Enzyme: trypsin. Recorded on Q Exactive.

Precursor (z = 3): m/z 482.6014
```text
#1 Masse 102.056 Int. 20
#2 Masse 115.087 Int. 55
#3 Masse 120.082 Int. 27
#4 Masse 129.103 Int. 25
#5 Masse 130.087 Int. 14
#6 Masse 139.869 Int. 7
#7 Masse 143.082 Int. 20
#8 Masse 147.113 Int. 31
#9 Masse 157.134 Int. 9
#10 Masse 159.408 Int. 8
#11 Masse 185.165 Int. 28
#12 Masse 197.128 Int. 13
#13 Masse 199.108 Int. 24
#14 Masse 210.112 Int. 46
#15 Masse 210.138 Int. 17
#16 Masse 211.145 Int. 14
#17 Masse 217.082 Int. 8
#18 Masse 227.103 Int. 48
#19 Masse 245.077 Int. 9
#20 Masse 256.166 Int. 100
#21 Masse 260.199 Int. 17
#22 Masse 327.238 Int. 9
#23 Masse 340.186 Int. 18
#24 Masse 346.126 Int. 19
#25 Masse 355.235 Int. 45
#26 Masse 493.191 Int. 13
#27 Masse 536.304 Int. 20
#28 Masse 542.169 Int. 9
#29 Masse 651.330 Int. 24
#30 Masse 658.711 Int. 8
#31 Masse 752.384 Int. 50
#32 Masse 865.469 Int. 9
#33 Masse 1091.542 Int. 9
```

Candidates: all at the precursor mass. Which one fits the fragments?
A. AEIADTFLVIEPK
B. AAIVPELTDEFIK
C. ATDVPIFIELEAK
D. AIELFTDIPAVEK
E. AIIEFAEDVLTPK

AAIVPELTDEFIK, candidate B. Series b and y, matched ions: 1 for A, 9 for B, 1 for C, 1 for D and 1 for E.

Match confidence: 99%
Fragment ions:
102.056	imm E
115.087	a2
120.082	imm F
129.103	y1-H2O
130.087	y1-NH3
143.082	b2
147.113	y1
197.128	int VP
199.108	int PE-CO
217.082	int TD
227.103	int PE
245.077	int DE
256.166	b3
260.199	y2
327.238	a4
340.186	int PEL
346.126	int TDE
355.235	b4
493.191	int TDEF
536.304	y4
651.330	y5
752.384	y6
865.469	y7